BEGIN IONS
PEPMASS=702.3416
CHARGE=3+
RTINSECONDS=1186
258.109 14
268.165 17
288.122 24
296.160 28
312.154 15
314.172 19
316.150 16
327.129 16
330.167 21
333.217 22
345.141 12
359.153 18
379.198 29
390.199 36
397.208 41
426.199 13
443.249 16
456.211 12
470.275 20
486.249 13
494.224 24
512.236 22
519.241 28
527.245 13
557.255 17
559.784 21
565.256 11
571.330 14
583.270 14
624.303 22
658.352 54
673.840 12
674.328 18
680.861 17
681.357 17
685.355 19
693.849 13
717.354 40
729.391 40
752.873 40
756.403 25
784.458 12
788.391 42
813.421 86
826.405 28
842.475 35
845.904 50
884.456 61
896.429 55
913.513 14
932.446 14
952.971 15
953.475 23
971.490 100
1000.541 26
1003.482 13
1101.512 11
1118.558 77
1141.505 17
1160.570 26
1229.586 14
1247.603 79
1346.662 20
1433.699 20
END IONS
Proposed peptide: EALTDAASVEFSAGGQTHSVK
Certainty: 99%
Modified residues: none
Chemical formula: C89H141N25O34
Theoretical neutral mass: 2104.0073 Da
Error: -2.0 ppm
Explained intensity: 62%
Bonds covered: 15 of 20
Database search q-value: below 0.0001
Protein's organism: Myxococcus xanthus
Observed mass: 2104.003 Da
Order not shown by the fragments: E1-A2, G15-T17, S19-K21
Fragment assignments:
- internal DAA, 258.109
- b_3-H2O, 296.160
- internal LTD-H2O, 312.154
- b_3, 314.172
- internal SVE, 316.150
- internal LTD, 330.167
- y_3, 333.217
- internal DAAS, 345.141
- internal TDAA, 359.153
- b_4-H2O, 397.208
- y_4, 470.275
- y_10^2, 486.249
- b_5-H2O, 512.236
- y_11^2, 559.784
- b_6-H2O, 583.270
- y_12^2, 624.303
- y_13^2, 673.840
- y_14^2, 717.354
- y_15^2, 752.873
- y_7, 756.403
- y_16^2, 788.391
- y_8, 813.421
- y_17^2, 845.904
- y_9, 884.456
- y_18^2, 896.429
- y_19^2, 952.971
- y_10-H2O, 953.475
- y_10, 971.490
- y_11, 1118.558
- y_12-H2O, 1229.586
- y_12, 1247.603
- y_13, 1346.662
- y_14, 1433.699

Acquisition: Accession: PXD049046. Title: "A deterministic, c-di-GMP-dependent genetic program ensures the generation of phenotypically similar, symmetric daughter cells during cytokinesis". The biological source of the sample is Myxococcus xanthus. The sample: material: cells; treatment: biotin 100 µM and cephalexin 35 µg/ml; time: 4 h; medium: 1% CTT liquid medium; extract: streptavidin enrichment of biotinylated proteins, on-bead tryptic digest. The sample was digested using trypsin. MS2 spectra: HCD, acquired on Orbitrap Exploris 480.